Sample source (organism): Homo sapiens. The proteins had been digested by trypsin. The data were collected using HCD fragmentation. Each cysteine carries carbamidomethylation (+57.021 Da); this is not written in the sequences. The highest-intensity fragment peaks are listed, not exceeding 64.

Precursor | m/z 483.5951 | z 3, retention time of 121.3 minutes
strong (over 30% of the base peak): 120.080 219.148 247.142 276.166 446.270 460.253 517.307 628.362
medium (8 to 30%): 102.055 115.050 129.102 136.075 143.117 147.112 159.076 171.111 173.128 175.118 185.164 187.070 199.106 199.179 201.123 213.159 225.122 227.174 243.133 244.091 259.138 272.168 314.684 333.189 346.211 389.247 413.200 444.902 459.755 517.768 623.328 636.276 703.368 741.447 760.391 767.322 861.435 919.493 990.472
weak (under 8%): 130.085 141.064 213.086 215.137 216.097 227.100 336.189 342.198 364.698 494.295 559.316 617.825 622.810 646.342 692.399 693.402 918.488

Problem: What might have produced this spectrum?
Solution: FVVLETGGEAGITR - 0.99

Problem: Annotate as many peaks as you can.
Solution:
  446.270 y4
  517.307 y5
  120.080 imm F
  219.148 a2
  247.142 b2
  276.166 y2
  175.118 y1
  102.055 imm E
  185.164 internal VL-CO
  346.211 b3
  389.247 y3
  760.391 y8
  187.070 internal GE
  213.159 internal VL
  159.076 internal TG
  703.368 y7
  243.133 internal LE
  861.435 y9
  244.091 internal GGE
  225.122 internal LE-H2O
  143.117 internal GI-CO
  259.138 y2-NH3
  990.472 y10
  115.050 internal GG
  171.111 internal GI
  215.137 internal IT
  646.342 y6
  141.064 internal TG-H2O
  216.097 internal TGG
  342.198 internal VLE

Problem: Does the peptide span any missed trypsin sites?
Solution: No site was missed.

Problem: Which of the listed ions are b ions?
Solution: b2 and b3.

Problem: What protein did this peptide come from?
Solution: Zinc finger CCCH-type antiviral protein 1 (ZC3HAV1, Q7Z2W4), residues 49 to 62.

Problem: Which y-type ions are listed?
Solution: y1, y2, y3, y4, y5, y6, y7, y8, y9 and y10.